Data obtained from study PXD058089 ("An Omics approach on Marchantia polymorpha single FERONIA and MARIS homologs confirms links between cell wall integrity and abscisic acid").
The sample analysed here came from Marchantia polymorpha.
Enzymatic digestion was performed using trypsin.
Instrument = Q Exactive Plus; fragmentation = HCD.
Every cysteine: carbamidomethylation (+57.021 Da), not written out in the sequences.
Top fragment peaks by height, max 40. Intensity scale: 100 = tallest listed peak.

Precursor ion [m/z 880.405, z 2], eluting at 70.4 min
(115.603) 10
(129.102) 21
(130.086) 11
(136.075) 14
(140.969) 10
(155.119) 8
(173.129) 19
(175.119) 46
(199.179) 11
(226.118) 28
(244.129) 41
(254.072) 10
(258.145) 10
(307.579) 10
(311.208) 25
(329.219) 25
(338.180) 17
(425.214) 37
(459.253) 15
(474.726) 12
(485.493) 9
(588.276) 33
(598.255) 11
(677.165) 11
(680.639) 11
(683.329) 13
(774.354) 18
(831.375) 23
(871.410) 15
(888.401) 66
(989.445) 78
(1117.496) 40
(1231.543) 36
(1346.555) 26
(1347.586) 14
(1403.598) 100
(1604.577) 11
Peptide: VGSIGDNQTGGWYSYR
Probability correct: 0.99
Mods: none
Monoisotopic mass: 1758.7962 Da
Bonds covered: 13 of 15
Source protein: Uncharacterized protein (AXG93_4009s1180, A0A176W2B1)
Position in protein: 215-230
Matched peaks: 1403.60 -> y12, 989.45 -> y8, 888.40 -> y7, 175.12 -> y1, 244.13 -> b3, 1117.50 -> y9, 425.21 -> y3, 1231.54 -> y10, 588.28 -> y4, 226.12 -> b3-H2O, 1346.56 -> y11, 831.38 -> y6, 129.10 -> a2, 774.35 -> y5, 338.18 -> y2, 871.41 -> precursor-H2O++, 136.08 -> imm. Y, 258.15 -> internal GSI